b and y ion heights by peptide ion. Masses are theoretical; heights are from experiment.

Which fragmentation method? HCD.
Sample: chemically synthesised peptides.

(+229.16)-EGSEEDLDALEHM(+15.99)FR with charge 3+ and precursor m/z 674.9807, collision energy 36
175.119: 18% y1
303.644: 10% y4++
322.187: 7% y2
359.213: 7% b1
368.166: 1% y5++
416.234: 6% b2
424.708: 5% y6++
460.226: 5% y7++
469.223: 7% y3
503.266: 15% b3
517.740: 2% y8++
574.282: 2% y9++
606.282: 18% y4
632.309: 41% b4
735.324: 23% y5
761.352: 22% b5
777.860: 2% b12++
848.408: 11% y6
876.378: 100% b6
919.445: 7% y7
989.462: 6% b7
1034.472: 9% y8
1104.489: 30% b8
1175.526: 15% b9
1288.611: 3% b10
1417.653: 3% b11

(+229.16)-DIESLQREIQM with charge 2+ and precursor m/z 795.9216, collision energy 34
150.058: 4% y1
278.117: 13% y2
345.197: 100% b1
391.201: 3% y3
458.281: 23% b2
536.303: 29% b7++
587.324: 52% b3
600.825: 39% b8++
657.367: 25% b9++
674.356: 36% b4
676.345: 7% y5
721.396: 42% b10++
787.440: 52% b5
804.403: 7% y6
915.498: 14% b6
917.487: 6% y7
1004.519: 20% y8
1133.562: 12% y9
1200.642: 2% b8
1246.646: 26% y10
1313.726: 2% b9

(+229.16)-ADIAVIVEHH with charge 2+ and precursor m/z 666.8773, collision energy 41
156.077: 100% y1
293.136: 7% y2
301.207: 6% b1
416.234: 42% b2
422.178: 3% y3
521.247: 2% y4
529.318: 26% b3
600.355: 79% b4
699.424: 87% b5
812.508: 46% b6
911.576: 15% b7
1040.619: 10% b8

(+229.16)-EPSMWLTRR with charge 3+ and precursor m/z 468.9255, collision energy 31
166.114: 3% y2++
175.119: 72% y1
216.638: 4% y3++
273.180: 10% y4++
331.220: 16% y2
359.213: 51% b1
366.219: 21% y5++
431.739: 9% y6++
432.268: 25% y3
456.266: 4% b2
523.782: 100% y8++
543.298: 74% b3
545.352: 25% y4
615.829: 39% b8++
674.338: 97% b4
731.431: 9% y5
860.417: 30% b5
973.501: 6% b6
1046.556: 2% y8
1074.549: 3% b7

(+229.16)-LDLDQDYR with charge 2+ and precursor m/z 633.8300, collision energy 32
175.119: 8% y1
338.182: 100% y2
343.254: 6% b1
458.281: 14% b2
571.365: 4% b3
581.268: 17% y4
686.392: 24% b4
696.295: 1% y5
809.379: 8% y6
814.451: 4% b5
924.406: 4% y7
929.478: 73% b6
1092.541: 3% b7

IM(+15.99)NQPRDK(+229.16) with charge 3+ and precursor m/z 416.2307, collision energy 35
261.127: 4% b2
324.206: 3% y3++
372.732: 29% y4++
376.276: 13% y1
436.761: 13% y5++
491.303: 7% y2
493.783: 100% y6++
567.300: 91% y7++

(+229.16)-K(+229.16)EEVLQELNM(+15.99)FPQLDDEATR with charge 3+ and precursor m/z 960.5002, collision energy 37
175.119: 11% y1
276.167: 4% y2
294.218: 2% b1++
347.204: 10% y3
358.739: 6% b2++
423.260: 36% b3++
472.794: 30% b4++
476.246: 32% y4
522.751: 10% y9++
529.337: 34% b5++
587.428: 5% b1
591.273: 28% y5
593.366: 62% b6++
596.286: 1% y10++
657.887: 100% b7++
706.300: 12% y6
714.429: 34% b8++
716.471: 4% b2
771.451: 47% b9++
819.384: 14% y7
844.968: 7% b10++
845.513: 13% b3
918.503: 1% b11++
944.582: 13% b4
947.443: 8% y8
1044.496: 68% y9
1057.666: 11% b5
1185.724: 6% b6
1191.564: 15% y10
1314.767: 9% b7
1338.599: 2% y11
1427.851: 2% b8
1452.642: 1% y12
1541.894: 2% b9

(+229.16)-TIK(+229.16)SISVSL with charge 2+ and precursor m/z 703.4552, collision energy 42
132.102: 5% y1
219.134: 14% y2
331.218: 25% b1
444.302: 23% b2
444.800: 53% b4++
501.342: 53% b5++
544.858: 100% b6++
594.392: 21% b7++
637.908: 15% b8++
801.560: 5% b3
888.592: 7% b4
962.608: 7% y7
1001.676: 5% b5
1075.692: 4% y8
1088.708: 5% b6

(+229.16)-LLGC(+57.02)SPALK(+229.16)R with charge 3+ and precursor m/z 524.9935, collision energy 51
175.119: 77% y1
343.254: 100% b1
407.279: 5% y5++
450.795: 1% y6++
456.338: 52% b2
513.360: 51% b3
530.810: 1% y7++
532.377: 3% y2
559.321: 2% y8++
615.863: 2% y9++
673.390: 23% b4
716.498: 2% y4
760.422: 16% b5
813.551: 8% y5
928.512: 4% b7
1060.614: 2% y7
1117.635: 7% y8
1230.719: 3% y9

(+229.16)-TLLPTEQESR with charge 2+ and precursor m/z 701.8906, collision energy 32
175.119: 21% y1
262.151: 60% y2
331.218: 39% b1
391.194: 3% y3
423.701: 2% y7++
444.302: 63% b2
519.252: 24% y4
557.386: 100% b3
648.295: 3% y5
654.439: 2% b4
749.342: 4% y6
755.486: 11% b5
846.395: 88% y7
884.529: 21% b6
959.479: 25% y8
1012.588: 9% b7
1072.563: 28% y9
1141.630: 20% b8
1228.662: 9% b9